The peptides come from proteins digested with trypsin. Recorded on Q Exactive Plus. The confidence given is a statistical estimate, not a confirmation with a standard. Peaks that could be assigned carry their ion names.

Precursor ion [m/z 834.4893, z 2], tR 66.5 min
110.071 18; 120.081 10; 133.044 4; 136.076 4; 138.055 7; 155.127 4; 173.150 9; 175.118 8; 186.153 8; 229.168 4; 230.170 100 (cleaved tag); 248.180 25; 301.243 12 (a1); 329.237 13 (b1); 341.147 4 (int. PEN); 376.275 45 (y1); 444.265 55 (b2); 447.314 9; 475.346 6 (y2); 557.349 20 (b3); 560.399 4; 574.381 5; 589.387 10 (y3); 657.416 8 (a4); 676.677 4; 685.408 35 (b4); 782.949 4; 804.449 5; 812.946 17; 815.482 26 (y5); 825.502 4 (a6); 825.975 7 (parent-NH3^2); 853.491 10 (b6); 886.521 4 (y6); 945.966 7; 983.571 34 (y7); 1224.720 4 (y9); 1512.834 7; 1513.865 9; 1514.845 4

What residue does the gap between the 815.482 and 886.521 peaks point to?
The difference is 71.039, which corresponds to alanine (A), residue mass 71.037.

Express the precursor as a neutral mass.
By the relation M = (m/z − 1.00728) × 2, M is 1666.964 Da.

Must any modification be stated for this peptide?
The answer is yes: a TMT 6/10/11-plex tag on the N-terminus and a TMT 6/10/11-plex tag on K11.

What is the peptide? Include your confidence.
[TMT6plex]-VDIQPAPENVK[TMT6plex] (very strong)

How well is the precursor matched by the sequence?
Compared with the calculated m/z (834.4903), the error amounts to -1.1 ppm.